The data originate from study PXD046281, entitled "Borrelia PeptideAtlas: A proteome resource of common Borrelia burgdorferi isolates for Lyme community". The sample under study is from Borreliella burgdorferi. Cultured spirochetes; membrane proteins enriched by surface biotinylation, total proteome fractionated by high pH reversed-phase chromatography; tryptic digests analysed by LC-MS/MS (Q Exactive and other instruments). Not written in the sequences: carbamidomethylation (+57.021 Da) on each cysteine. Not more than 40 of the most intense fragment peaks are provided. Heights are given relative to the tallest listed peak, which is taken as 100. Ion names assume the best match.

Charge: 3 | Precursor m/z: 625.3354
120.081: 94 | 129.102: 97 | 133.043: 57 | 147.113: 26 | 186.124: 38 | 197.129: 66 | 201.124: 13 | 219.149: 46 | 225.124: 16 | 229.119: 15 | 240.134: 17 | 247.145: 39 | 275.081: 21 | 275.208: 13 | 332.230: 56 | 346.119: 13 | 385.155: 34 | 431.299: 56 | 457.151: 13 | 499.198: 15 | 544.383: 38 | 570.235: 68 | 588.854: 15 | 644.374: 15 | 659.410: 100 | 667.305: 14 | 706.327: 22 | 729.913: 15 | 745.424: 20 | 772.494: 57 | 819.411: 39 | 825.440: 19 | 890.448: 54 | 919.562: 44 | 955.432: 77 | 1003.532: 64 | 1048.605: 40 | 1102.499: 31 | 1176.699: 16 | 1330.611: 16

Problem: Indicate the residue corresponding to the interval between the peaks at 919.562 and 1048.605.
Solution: Gap: 129.043 | Match: glutamate (E) | Residue mass: 129.043

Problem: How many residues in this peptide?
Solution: Number of residues: 16.

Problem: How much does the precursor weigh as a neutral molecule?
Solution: M = (m/z − 1.00728) × 3 = 1872.984 Da.

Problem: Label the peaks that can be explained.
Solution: y1 +K 147.11, y2 +K 275.21, y3 +G 332.23, y4 +V 431.30, y5 +I 544.38, y6 +D 659.41, y7 +L 772.49, y8 +F 919.56, y9 +E 1048.61, y10 +K 1176.70, y10²⁺ 588.85, y13²⁺ +NAQ 745.42, y14²⁺ +C 825.44, b2 +(pyro)-QI 225.12, b3 +C 385.16, b4 +N 499.20, b5 +A 570.24, b8 +QKE 955.43, b9 +F 1102.50, b11 +LD 1330.61, y1-H2O 129.10, y11-NH3²⁺ 644.37, a2 197.13, int GK 186.12, int LD-CO 201.12, int LD 229.12, int CN 275.08, int CNA 346.12, immonium F 120.08, immonium C(cam) 133.04

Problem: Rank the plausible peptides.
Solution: {"(pyro)-QICNAQKEFLDIVGKK": 0.99}

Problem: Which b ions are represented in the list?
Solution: b2, b3, b4, b5, b8, b9 and b11.

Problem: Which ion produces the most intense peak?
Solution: m/z 659.410, ion y6, the last 6 residues (DIVGKK), charge 1+.

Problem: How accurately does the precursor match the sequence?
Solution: The theoretical value, m/z 625.3329, yields a relative error of +4.1 ppm.